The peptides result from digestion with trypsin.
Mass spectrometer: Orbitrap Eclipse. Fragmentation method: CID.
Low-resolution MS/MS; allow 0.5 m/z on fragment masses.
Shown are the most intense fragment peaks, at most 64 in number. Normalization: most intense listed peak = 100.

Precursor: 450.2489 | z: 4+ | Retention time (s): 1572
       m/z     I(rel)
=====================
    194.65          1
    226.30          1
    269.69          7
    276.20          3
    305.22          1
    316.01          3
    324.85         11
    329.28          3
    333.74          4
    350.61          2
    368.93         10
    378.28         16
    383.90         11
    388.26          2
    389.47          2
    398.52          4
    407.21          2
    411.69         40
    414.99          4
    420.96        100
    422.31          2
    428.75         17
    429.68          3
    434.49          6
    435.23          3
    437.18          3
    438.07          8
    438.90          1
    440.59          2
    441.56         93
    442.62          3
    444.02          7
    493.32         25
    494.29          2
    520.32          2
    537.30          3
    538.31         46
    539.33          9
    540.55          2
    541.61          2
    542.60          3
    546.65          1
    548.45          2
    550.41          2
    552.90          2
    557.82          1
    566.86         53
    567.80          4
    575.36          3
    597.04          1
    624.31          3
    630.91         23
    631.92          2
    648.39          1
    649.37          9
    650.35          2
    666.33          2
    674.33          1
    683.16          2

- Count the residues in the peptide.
  It has 9 residues.

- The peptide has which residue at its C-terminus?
  The residue is lysine (K).

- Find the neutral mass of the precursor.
  Evaluating 4 × (m/z − 1.00728) gives 1796.966 Da.

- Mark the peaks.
  * 538.31 = y2 +SK[TMTpro]
* 666.33 = y3 +Q
* 428.75 = b4++
* 493.32 = b5++ +E
* 566.86 = b6++ +F
* 378.28 = b6+++
* 630.91 = b7++ +Q
* 420.96 = b7+++
* 649.37 = y3-NH3
* 539.33 = y2 M+1
* 650.35 = y3-NH3 M+1

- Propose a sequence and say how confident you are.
  [TMTpro]-EREHEFQSK[TMTpro]
Match probability: 98%